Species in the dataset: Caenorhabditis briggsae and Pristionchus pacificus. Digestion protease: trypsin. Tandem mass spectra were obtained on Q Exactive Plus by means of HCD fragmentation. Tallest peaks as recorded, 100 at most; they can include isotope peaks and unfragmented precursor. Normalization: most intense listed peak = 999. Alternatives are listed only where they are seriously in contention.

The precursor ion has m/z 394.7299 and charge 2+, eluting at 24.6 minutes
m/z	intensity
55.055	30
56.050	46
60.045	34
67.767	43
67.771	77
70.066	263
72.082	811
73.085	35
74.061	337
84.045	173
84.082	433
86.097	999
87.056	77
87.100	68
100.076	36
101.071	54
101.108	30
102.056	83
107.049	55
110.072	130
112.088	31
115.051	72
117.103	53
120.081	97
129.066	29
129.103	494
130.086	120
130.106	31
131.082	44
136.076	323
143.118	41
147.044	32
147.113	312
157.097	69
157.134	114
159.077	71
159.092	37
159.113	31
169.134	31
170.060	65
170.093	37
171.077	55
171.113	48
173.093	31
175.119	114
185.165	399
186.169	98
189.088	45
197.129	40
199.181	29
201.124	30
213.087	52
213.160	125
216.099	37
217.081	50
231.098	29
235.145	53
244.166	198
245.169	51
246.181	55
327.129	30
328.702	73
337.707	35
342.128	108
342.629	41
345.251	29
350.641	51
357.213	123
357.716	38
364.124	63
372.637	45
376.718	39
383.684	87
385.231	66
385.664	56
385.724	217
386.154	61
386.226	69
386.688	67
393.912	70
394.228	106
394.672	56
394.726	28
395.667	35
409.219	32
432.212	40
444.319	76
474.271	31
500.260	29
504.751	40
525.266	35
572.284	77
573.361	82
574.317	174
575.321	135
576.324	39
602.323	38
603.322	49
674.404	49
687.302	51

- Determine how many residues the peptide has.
  Residue count: 8.

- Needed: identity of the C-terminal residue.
  K = lysine.

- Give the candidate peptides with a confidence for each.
  GGTEVVVK 99%

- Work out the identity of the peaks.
  72.082 imm(V), 129.103 y(1)-H2O, 84.082 imm(K-NH3), 74.061 imm(T), 147.113 y(1), 385.724 precursor-H2O 2+, 84.045 imm(E-H2O), 357.213 y(7)-H2O 2+, 130.086 y(1)-NH3, 102.056 imm(E), 573.361 y(5), 87.056 a(2), 444.319 y(4), 328.702 y(6)-H2O 2+, 115.051 b(2), 386.226 precursor-H2O 2+ 13C, 246.181 y(2), 674.404 y(6), 357.716 y(7)-H2O 2+ 13C, 216.099 b(3), 73.085 imm(V) 13C, 525.266 b(6)-H2O, 337.707 y(6) 2+, 130.106 y(1)-H2O 13C, 101.108 imm(K), 327.129 b(4)-H2O, 345.251 y(3)

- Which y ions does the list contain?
  y1, y2, y3, y4, y5 and y6.

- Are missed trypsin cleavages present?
  Missed cleavages: none.